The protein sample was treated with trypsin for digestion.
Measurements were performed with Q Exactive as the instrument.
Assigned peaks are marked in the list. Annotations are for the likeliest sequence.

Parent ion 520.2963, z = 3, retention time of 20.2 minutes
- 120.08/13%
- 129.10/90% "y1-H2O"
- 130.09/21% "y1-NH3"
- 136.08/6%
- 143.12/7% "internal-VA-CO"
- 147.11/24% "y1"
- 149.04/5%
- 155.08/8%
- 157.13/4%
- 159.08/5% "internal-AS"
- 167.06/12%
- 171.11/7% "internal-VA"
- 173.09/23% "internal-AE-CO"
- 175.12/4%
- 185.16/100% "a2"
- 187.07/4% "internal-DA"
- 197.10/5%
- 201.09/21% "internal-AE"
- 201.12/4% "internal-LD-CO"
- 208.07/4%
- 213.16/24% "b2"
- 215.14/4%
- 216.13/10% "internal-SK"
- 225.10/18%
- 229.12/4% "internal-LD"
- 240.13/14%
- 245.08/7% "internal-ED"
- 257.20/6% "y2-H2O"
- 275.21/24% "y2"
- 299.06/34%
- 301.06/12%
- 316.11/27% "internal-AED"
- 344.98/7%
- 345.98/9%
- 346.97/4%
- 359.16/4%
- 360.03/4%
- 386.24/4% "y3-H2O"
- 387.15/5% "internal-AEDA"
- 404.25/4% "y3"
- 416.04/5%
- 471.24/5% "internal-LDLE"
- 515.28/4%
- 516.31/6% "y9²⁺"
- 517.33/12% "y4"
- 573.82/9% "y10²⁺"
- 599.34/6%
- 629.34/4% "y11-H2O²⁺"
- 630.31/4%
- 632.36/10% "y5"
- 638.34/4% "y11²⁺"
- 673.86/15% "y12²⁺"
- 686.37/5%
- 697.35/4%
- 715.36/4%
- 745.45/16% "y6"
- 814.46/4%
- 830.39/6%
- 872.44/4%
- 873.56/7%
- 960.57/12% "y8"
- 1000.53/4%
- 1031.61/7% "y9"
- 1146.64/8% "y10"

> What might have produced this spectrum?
{"LVAEDASKLDLEKK": "very high, 99%"}

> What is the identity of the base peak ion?
m/z: 185.16 | Ion: a2 | Description: the first 2 residues (LV), charge 1+, minus CO

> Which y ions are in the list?
y1, y2, y3, y4, y5, y6, y8, y9, y10, y11 and y12.

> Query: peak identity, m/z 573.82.
What appears at m/z 573.82 is y10²⁺, namely the last 10 residues (DASKLDLEKK), charge 2+.